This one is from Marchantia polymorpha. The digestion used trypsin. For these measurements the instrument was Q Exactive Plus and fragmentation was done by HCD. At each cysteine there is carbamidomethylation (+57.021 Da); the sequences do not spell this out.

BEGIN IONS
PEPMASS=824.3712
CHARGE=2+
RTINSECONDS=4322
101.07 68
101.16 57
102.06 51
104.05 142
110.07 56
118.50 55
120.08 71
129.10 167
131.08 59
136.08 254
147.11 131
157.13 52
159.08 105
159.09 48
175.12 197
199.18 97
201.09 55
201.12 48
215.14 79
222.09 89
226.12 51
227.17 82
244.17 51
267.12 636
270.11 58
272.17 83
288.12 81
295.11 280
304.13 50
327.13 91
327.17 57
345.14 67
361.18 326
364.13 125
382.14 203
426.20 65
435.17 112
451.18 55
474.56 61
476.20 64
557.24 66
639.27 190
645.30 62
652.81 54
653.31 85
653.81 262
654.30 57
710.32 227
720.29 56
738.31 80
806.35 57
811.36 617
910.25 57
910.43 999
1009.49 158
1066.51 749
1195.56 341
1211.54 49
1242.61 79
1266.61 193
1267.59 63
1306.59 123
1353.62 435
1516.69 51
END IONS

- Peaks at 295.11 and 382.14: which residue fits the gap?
  The observed gap, 87.03, agrees with the residue mass of serine (S), 87.03.

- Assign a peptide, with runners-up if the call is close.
  1. MYSAEGVVTAYDGER	secure, 99%

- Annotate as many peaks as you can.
  102.06  E immonium
104.05  M immonium
131.08  internal-SA-CO
136.08  Y immonium
159.08  internal-SA
175.12  y1+
201.09  internal-AE
201.12  internal-VT
267.12  a2+
270.11  internal-SAE-H2O
288.12  internal-SAE
295.11  b2+
345.14  internal-SAEG
361.18  y3+
364.13  b3-H2O+
382.14  b3+
435.17  b4-H2O+
451.18  internal-YSAE
476.20  y4+
639.27  y5+
710.32  y6+
738.31  b7+
811.36  y7+
910.43  y8+
1009.49  y9+
1066.51  y10+
1195.56  y11+
1266.61  y12+
1353.62  y13+
1516.69  y14+

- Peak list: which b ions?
  b2, b3 and b7.

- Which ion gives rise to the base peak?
  m/z 910.43, ion y8+, the last 8 residues (VTAYDGER), charge 1+.

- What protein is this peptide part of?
  protein disulfide-isomerase (AXG93_3096s1100, A0A176W9K9), residues 434 to 448.

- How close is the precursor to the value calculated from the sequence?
  The theoretical m/z is 824.3696, which gives an error of +1.9 ppm.